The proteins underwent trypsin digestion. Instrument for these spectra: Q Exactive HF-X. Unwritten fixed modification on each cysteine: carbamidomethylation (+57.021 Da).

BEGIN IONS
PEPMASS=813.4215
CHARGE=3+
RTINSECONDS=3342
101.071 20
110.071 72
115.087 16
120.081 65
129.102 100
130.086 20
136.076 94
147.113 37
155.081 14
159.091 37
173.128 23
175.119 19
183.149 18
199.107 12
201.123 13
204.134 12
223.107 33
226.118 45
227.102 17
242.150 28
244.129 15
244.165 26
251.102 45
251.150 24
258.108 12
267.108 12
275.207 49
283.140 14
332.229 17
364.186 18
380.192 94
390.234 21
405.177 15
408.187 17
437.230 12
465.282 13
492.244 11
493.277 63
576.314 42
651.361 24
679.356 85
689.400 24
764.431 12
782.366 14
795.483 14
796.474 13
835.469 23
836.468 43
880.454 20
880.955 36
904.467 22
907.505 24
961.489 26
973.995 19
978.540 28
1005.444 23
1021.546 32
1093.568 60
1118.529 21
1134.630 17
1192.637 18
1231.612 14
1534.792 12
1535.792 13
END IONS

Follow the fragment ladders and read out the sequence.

The precursor is at m/z 813.4215, its charge is 3+, and its neutral mass is 2437.243 Da.

The y series is read from the C-terminus and starts from water plus a proton (19.018):
y1 147.113: +128.095 = K
y2 275.207: +128.094 = K
y3 390.234: +115.027 = D
y4 576.314: +186.080 = W
y5 689.400: +113.086 = L/I
y6 836.468: +147.068 = F
y7 907.505: +71.037 = A
y8 978.540: +71.035 = A
y9 1093.568: +115.028 = D
y10 1192.637: +99.069 = V
y? 1534.792: +342.155 = a stretch of undetermined residues
Whole peptide (MH+) minus the last y ion: 903.46 = a stretch of undetermined residues

b-ion series, N-terminus onward, starting at 1.007 (a proton):
b? 380.192: +379.185 = a stretch of undetermined residues
b? 493.277: +113.085 = L/I
b? 679.356: +186.079 = W
b? 904.467: +225.111 = maybe P + Q; order not shown
b? 961.489: +57.022 = G

b 961.489 plus y 1192.637 differs from the neutral mass plus two protons by 285.13 = maybe E + R, or V + W; order not shown

That gives <gap 379.185>LW<gap 225.111>G<gap 285.13>VDAAFLWDKK; these steps do not settle the rest. Each L may be isoleucine.

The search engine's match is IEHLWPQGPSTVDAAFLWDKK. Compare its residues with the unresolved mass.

Gap 379.185 -> IEH (379.186)
Gap 225.111 -> PQ (225.111)
Gap 285.13 -> PST (285.132)
The peptide's calculated mass is 2437.243 Da.

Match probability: 99%
Ions assigned: 147.113 -> y1 +K | 275.207 -> y2 +K | 390.234 -> y3 +D | 576.314 -> y4 +W | 689.400 -> y5 +L | 836.468 -> y6 +F | 907.505 -> y7 +A | 978.540 -> y8 +A | 1093.568 -> y9 +D | 1192.637 -> y10 +V | 1534.792 -> y14 | 880.454 -> y16(2+) +PQ | 380.192 -> b3 +IEH | 493.277 -> b4 +L | 679.356 -> b5 +W | 904.467 -> b7 +PQ | 961.489 -> b8 +G | 129.102 -> y1-18 | 130.086 -> y1-17 | 465.282 -> a4 | 651.361 -> a5 | 155.081 -> int. GP | 173.128 -> int. TV-28 | 201.123 -> int. TV | 226.118 -> int. PQ | 244.129 -> int. DK | 251.150 -> int. HL | 258.108 -> int. DAA | 267.108 -> int. EH | 283.140 -> int. PQG | 405.177 -> int. DAAF | 437.230 -> int. HLW | 101.071 -> imm(Q) | 110.071 -> imm(H) | 120.081 -> imm(F) | 159.091 -> imm(W) | 880.955 -> y16(2+) 13C | 1535.792 -> y14 13C
Probable second peptide in the scan: SYIQLWAFDAVKGK (2+, m/z 813.44): 204.134 -> y2 | 251.102 -> b2 | 332.229 -> y3 | 364.186 -> b3 | 492.244 -> b4 | 764.431 -> y7 | 835.469 -> y8 | 1021.546 -> y9 | 1134.630 -> y10